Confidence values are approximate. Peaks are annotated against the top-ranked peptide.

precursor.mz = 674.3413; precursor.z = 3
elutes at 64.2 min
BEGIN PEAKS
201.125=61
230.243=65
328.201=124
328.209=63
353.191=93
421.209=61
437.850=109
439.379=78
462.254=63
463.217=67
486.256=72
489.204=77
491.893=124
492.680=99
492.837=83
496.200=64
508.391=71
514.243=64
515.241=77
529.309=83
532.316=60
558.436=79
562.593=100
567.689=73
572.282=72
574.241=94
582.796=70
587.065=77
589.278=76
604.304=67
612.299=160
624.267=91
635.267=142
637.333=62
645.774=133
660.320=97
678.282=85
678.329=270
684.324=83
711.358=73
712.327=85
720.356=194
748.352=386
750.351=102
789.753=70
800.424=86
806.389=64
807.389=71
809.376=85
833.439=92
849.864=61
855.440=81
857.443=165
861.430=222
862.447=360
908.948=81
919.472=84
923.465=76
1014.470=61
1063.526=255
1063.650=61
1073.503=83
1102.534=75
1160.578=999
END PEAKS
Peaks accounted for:
462.25: y_4
678.33: y_6
806.39: y_7
919.47: y_8
1063.53: y_10
1160.58: y_11
637.33: y_12++
635.27: b_5
748.35: b_6
861.43: b_7
1102.53: b_10
660.32: y_6-H2O
572.28: y_11-NH3++
720.36: a_6
833.44: a_7
612.30: internal PSGLQE
Interpretation: KEDDFLLPSGLQESSVEK
Probability correct: 0.90
Alternative assignments: none
Monoisotopic mass: 2020.0001 Da
Explained intensity: 43%
Backbone bonds with an ion: 8 of 17
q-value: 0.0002
Order not shown by the fragments: K1-F5, S9-G10, E13-S14, S15-K18

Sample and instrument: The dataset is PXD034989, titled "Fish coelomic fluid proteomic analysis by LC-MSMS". Peptides were produced with trypsin as the protease. Acquisition instrument: timsTOF Pro.